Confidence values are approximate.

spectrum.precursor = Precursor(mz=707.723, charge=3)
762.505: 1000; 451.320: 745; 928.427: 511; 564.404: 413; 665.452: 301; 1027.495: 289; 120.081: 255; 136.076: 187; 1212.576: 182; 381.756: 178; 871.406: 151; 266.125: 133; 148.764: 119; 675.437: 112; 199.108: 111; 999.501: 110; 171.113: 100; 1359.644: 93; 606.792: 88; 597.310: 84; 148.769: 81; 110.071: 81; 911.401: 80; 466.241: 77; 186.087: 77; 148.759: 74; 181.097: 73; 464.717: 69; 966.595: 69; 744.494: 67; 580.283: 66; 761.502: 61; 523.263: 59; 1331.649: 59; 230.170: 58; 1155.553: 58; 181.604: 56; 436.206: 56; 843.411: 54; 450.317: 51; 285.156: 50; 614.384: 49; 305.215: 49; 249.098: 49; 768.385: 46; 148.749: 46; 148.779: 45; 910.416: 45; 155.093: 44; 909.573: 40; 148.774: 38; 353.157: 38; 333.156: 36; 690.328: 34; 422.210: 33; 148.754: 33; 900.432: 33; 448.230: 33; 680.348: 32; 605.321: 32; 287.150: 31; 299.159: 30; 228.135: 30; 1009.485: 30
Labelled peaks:
110.07  imm. H
120.08  imm. F
136.08  imm. Y
171.11  internal LG
181.10  internal PT-H2O
186.09  internal GQ
199.11  internal PT
228.14  internal VQ
249.10  b2-NH3+
266.13  b2+
285.16  internal GVQ
305.22  intact tag
333.16  internal QGF
353.16  b3+
381.76  y4++
436.21  b8++
448.23  b4-H2O+
451.32  y1+
464.72  b9++
466.24  b4+
523.26  b5+
564.40  y2+
580.28  b6+
606.79  b12++
665.45  y3+
690.33  b7-H2O+
744.49  y4-H2O+
762.51  y4+
843.41  a8+
871.41  b8+
900.43  a9+
909.57  y5+
910.42  b9-H2O+
911.40  b9-NH3+
928.43  b9+
966.60  y6+
999.50  a10+
1009.49  b10-H2O+
1027.50  b10+
1155.55  b11+
1212.58  b12+
1331.65  a13+
1359.64  b13+
Matches: {"HQSLGGQYGVQGFPTIK[+304.2071]": "high"}
Calculated mass: 2120.1339 Da
Matched intensity: 84%
Source protein: Protein disulfide-isomerase A6 (Pdia6, Q922R8)
Position in protein: 86-102
Residues whose order the peaks leave open: H1-Q2, Q7-Y8

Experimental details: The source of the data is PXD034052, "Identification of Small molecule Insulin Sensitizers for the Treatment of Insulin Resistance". Species sampled: Mus musculus. The sample: multiplex: pooled TMTpro-16plex channels of mixed experimental conditions. Enzyme used for proteolysis: trypsin. Instrument: Orbitrap Eclipse, HCD.